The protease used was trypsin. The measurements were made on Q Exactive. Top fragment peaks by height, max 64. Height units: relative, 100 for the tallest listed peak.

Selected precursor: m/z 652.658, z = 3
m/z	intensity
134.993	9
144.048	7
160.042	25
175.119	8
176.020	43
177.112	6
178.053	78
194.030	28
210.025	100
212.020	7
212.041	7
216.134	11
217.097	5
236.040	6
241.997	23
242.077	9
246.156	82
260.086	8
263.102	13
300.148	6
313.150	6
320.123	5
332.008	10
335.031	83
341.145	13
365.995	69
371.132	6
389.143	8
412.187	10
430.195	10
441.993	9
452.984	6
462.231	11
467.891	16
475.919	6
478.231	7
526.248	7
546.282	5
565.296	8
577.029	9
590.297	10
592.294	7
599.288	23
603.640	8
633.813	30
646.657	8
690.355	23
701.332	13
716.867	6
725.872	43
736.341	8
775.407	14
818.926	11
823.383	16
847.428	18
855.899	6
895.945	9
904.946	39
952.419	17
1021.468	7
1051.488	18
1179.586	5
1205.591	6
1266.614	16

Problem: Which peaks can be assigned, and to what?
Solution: y1 175.12, SK internal 216.13, N(+0.98)GS-H2O internal 242.08, y2 246.16, N(+0.98)GS internal 260.09, b2 263.10, y5++ 300.15, b3 320.12, b4-H2O 389.14, y4 462.23, y9++ 526.25, y15+++ 546.28, y10++ 590.30, y5 599.29, y11++ 633.81, parent-H2O+++ 646.66, y13-H2O++ 716.87, y13++ 725.87, y6 736.34, y14++ 775.41, y15++ 818.93, y7 823.38, y16++ 847.43, b16++ 855.90, y17-H2O++ 895.95, y17++ 904.95, y8 952.42, y9 1051.49, y10 1179.59, y11 1266.61

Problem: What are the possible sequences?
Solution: FN(+0.98)GSVAISKVESHHTDAR
Estimated probability: 99%